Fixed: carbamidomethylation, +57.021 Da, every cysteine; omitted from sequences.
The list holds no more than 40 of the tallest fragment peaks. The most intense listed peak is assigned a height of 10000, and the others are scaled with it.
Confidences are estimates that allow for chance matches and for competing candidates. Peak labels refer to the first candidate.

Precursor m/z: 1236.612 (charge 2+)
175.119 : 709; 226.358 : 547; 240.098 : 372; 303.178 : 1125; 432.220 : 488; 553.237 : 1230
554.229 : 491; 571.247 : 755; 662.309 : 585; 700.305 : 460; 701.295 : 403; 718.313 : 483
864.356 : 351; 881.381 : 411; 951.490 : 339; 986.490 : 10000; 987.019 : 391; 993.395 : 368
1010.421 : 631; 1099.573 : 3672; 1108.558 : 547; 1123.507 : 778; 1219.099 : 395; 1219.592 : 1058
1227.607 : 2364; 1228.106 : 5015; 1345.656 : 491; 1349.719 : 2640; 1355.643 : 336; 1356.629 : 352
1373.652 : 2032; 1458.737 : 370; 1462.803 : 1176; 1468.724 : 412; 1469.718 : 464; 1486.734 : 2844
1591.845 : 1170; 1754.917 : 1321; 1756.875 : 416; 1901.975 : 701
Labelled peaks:
y8: 986.490
p-17^2: 1228.106
y9: 1099.573
b12: 1486.734
y11: 1349.719
p-18^2: 1227.607
b11: 1373.652
y14: 1754.917
b5-18: 553.237
y12: 1462.803
y13: 1591.845
y2: 303.178
b9: 1123.507
b5: 571.247
y1: 175.119
y15: 1901.975
b8: 1010.421
y5: 662.309
a11: 1345.656
y3: 432.220
b6: 718.313
b12-17: 1469.718
b6-18: 700.305
b12-18: 1468.724
b7: 881.381
b6-17: 701.295
y16^2: 987.019
b2-18: 240.098
a12: 1458.737
b8-17: 993.395
b11-17: 1356.629
b7-17: 864.356
y15^2: 951.490
b11-18: 1355.643
Peptide: EQQNAFYEILHLPNLTEEQR (prob. 0.95)
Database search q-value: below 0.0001
Source protein: Immunoglobulin G-binding protein A (spa, P38507)
Residues: 277-296
Taxon: Staphylococcus aureus

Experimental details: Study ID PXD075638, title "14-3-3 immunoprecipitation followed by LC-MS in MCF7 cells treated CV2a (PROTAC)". Sample: Homo sapiens. Sample details: strain: MCF7; material: cells; extract: pan-14-3-3 immunoprecipitation. enzyme=trypsin. Spectra were acquired by HCD fragmentation; the instrument was Orbitrap Exploris 480.